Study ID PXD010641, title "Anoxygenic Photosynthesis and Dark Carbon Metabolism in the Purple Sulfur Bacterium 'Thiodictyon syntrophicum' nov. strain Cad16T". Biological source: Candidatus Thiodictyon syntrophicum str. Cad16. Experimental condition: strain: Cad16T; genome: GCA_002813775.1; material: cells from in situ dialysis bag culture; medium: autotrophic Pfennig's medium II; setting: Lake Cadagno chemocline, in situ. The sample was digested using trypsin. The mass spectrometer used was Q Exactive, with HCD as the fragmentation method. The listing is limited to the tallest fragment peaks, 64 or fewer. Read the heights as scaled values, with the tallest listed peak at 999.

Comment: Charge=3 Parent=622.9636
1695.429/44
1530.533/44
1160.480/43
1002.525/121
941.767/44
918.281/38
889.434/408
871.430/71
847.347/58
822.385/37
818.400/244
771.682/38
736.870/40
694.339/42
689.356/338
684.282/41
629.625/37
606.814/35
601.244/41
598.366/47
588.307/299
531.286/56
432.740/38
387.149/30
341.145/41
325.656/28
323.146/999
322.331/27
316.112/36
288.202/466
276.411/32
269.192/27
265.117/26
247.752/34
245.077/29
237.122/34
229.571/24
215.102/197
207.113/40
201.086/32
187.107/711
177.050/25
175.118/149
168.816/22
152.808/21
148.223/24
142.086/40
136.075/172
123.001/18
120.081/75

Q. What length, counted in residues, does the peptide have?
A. 17 residues.

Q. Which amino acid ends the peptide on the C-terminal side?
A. That is arginine (R).

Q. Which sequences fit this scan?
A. DVEDAATYIAETGQDIR 0.99

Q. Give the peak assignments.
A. 136.08 (imm. Y), 175.12 (y1), 187.11 (a2), 201.09 (int. AE), 215.10 (b2), 237.12 (int. TY-CO), 245.08 (int. ED), 265.12 (int. TY), 288.20 (y2), 316.11 (int. EDA), 387.15 (int. EDAA), 531.29 (y4), 588.31 (y5), 601.24 (b6), 684.28 (b7-H2O), 689.36 (y6), 818.40 (y7), 847.35 (b8-H2O), 871.43 (y8-H2O), 889.43 (y8), 1002.53 (y9)

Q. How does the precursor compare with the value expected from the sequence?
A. That is an error of +2.5 ppm, since the calculated m/z is 622.9620.

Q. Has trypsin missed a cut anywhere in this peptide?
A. No missed cleavages.

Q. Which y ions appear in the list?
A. y1, y2, y4, y5, y6, y7, y8 and y9.